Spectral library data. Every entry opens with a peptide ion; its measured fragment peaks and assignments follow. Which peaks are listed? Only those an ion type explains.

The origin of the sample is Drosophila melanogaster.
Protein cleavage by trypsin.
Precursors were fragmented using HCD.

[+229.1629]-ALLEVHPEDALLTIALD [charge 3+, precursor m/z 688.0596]
110.072  2522 = imm H
157.134  1628 = int. AL-CO
185.129  965 = int. AL
187.144  515 = int. LT-CO
197.129  333 = int. LT-H2O
199.108  255 = int. PE-CO
215.140  488 = int. LT
227.103  491 = int. PE
230.170  605 = cleaved tag
235.119  196 = int. HP
243.134  191 = int. LE
247.129  1272 = y2
286.177  171 = int. TIA
301.208  270 = b1
342.130  1831 = int. PED
413.168  2054 = int. PEDA
414.293  430 = b2
446.778  1465 = b6²⁺
526.251  652 = int. PEDAL
527.378  495 = b3
559.826  811 = b8²⁺
560.327  864 = b8²⁺ M+1
617.339  5098 = b9²⁺
617.841  5186 = b9²⁺ M+1
652.858  7822 = b10²⁺
653.359  10000 = b10²⁺ M+1
656.421  3000 = b4
709.400  3494 = b11²⁺
727.496  259 = a5
755.489  3936 = b5
765.943  553 = b12²⁺
807.461  1097 = b13-H2O²⁺
864.553  757 = a6
892.548  3450 = b6
How sure: 0.99

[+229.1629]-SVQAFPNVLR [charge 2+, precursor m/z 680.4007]
112.087  755 = imm R-NH3
120.081  4239 = imm F
158.093  1516 = y1-NH3
175.119  4983 = y1
230.171  10000 = cleaved tag
271.177  986 = y2-NH3
288.204  2666 = y2
311.172  819 = int. PNV
317.203  1067 = b1
416.272  479 = b2
544.331  1206 = b3
581.345  517 = y5-NH3
598.370  638 = y5
615.368  1873 = b4
734.441  517 = a5
762.436  1752 = b5
816.479  480 = y7
944.532  569 = y8
973.535  710 = b7
1043.602  460 = y9
How sure: 0.99

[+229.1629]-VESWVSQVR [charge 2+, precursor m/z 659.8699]
112.087  952 = imm R-NH3
158.093  1672 = y1-NH3
159.092  3388 = imm W
175.119  3230 = y1
230.170  10000 = cleaved tag
257.161  944 = y2-NH3
301.244  1505 = a1
329.238  1723 = b1
385.219  852 = y3-NH3
458.281  2388 = b2
517.318  787 = a3
545.314  2204 = b3
703.400  1934 = a4
731.393  2026 = b4
830.459  918 = b5
990.506  954 = y8
How sure: 0.99

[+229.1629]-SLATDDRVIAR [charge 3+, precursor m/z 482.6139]
112.087  2161 = imm R-NH3
158.093  2658 = y1-NH3
175.119  10000 = y1
229.130  1309 = y2-NH3
230.170  5377 = cleaved tag
246.157  1768 = y2
299.196  832 = y5-NH3²⁺
307.709  4398 = y5²⁺
317.203  1706 = b1
359.241  2147 = y3
365.223  6779 = y6²⁺
402.292  816 = a2
430.287  2663 = b2
458.310  2306 = y4
473.329  1010 = a3
494.768  1664 = b7²⁺
501.326  2547 = b3
597.387  631 = y5-NH3
602.375  714 = b4
712.411  905 = y6-NH3
717.402  2790 = b5
827.437  763 = y7-NH3
832.430  745 = b6
928.487  683 = y8-NH3
999.523  1188 = y9-NH3
How sure: 0.99

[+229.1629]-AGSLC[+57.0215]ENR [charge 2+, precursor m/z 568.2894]
102.055  1368 = imm E
112.087  2099 = imm R-NH3
133.043  3278 = imm C(cam)
158.093  2949 = y1-NH3
175.119  6086 = y1
230.170  10000 = cleaved tag
272.135  3288 = y2-NH3
273.212  1155 = a1
289.162  4374 = y2
301.207  1343 = b1
358.229  1217 = b2
417.266  1610 = a3
427.250  815 = b3-H2O
445.260  6837 = b3
530.350  1360 = a4
558.345  3444 = b4
561.207  933 = y4-NH3
690.381  1800 = a5
718.376  1841 = b5
778.350  645 = y6
835.372  1027 = y7
How sure: 0.99

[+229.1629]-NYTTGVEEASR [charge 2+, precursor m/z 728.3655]
112.087  1317 = imm R-NH3
136.076  1724 = imm Y
157.097  922 = int. GV
158.093  3124 = y1-NH3
159.077  902 = int. TG
175.119  7874 = y1
201.124  1194 = int. VE-CO
229.118  793 = int. VE
230.170  10000 = cleaved tag
241.082  1043 = int. EE-H2O
245.125  2434 = y2-NH3
258.145  737 = int. TGV
259.093  1354 = int. EE
262.151  979 = y2
316.162  969 = y3-NH3
316.219  2313 = a1
333.189  5099 = y3
344.214  6626 = b1
462.231  3876 = y4
479.282  2418 = a2
507.277  2970 = b2
591.273  788 = y5
608.325  2521 = b3
709.373  1887 = b4
719.364  1702 = precursor-H2O²⁺
719.855  2087 = precursor-NH3²⁺
747.364  2593 = y7
766.394  7489 = b5
837.469  2169 = a6
848.411  2382 = y8
865.463  3794 = b6
949.461  3036 = y9
966.511  742 = a7
994.506  4478 = b7
1112.523  3703 = y10
1123.550  2769 = b8
How sure: 0.99